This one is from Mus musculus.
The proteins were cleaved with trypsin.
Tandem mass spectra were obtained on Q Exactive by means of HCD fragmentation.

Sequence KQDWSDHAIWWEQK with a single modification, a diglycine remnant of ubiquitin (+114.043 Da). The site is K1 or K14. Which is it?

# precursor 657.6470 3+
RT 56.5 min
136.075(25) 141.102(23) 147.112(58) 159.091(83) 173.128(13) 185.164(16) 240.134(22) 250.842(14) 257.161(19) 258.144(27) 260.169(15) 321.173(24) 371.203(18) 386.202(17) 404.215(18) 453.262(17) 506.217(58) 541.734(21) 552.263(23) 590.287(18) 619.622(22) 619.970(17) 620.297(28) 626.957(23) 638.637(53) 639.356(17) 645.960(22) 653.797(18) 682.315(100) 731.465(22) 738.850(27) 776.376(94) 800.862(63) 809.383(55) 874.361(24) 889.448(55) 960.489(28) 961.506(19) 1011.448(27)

K1 fits b7^2 at 506.217, y5 at 776.376 and y12^2 at 800.862; the alternative, K14, fails to. The position is K1, as in K(gg)QDWSDHAIWWEQK.

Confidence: fairly confident, 90%
Explained peaks: 682.315 b10-18^2, 776.376 y5, 159.091 imm(W), 800.862 y12^2, 506.217 b7^2, 147.112 y1, 889.448 y6, 960.489 y7, 258.144 y2-17, 874.361 b6, 541.734 b8^2, 257.161 y2-18, 371.203 b2, 404.215 y3, 590.287 y4, 386.202 y3-18